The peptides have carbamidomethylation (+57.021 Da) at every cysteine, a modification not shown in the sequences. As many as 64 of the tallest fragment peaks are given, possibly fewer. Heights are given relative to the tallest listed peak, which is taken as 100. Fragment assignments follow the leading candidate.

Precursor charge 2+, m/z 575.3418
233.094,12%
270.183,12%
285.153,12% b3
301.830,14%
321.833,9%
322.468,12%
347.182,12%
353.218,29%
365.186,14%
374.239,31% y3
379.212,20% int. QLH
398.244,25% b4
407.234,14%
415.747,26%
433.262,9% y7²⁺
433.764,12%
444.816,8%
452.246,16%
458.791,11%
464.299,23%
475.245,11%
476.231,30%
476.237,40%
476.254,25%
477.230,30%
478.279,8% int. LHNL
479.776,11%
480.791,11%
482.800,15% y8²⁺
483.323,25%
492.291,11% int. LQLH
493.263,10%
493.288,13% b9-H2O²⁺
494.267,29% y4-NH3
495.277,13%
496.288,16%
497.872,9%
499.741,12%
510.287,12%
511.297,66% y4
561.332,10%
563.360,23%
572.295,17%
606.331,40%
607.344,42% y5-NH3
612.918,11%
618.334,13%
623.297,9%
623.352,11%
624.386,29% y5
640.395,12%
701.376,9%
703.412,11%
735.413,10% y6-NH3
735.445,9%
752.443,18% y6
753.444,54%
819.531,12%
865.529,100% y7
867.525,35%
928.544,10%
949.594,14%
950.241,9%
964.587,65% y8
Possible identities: {"GQVLQLHNLK": "99%"}
Mods: none; Theoretical neutral mass: 1148.6666 Da; Intensity explained: 39%; Bonds covered: 6 of 9; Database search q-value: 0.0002; Residues the ladder does not order: G1-Q2, N8-K10

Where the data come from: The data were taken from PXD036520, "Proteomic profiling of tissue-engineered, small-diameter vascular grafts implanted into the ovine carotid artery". The sample originates from Ovis aries. The enzyme used for digestion was trypsin. Spectra from timsTOF Pro.